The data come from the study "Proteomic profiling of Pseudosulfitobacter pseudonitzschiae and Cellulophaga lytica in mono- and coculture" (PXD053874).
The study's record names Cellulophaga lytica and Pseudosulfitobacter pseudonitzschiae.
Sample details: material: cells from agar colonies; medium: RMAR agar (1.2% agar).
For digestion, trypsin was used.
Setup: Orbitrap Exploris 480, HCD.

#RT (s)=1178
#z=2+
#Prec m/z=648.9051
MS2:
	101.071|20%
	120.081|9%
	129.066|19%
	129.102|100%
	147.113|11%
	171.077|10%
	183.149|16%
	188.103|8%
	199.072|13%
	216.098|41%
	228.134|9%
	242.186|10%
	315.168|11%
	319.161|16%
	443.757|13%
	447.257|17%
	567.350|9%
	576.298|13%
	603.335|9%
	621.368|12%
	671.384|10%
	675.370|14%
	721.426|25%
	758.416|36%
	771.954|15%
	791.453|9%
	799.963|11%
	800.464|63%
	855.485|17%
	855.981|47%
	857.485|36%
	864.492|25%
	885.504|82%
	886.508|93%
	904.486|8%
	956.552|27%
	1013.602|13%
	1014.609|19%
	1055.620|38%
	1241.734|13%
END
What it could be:
- KIVVVSSAPQIR: 90%
Modifications: none | Monoisotopic mass: 1295.7925 Da | Intensity explained: 18% | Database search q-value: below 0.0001 | From protein: Amidophosphoribosyltransferase (Celly_1248, F0RGP7) | Residues: 484-495 | Protein's organism: Cellulophaga lytica
Peaks accounted for:
1055.620	y10
758.416	y7
857.485	y8
956.552	y9
101.071	imm. Q
242.186	b2
671.384	y6
Probable second peptide in the scan: TNQGTSINLKPIVEKGDK (3+), giving y1 147.113, b2 216.098, y3 319.161, y4 447.257, y5 576.298, y6 675.370, y8 885.504, y9 1013.602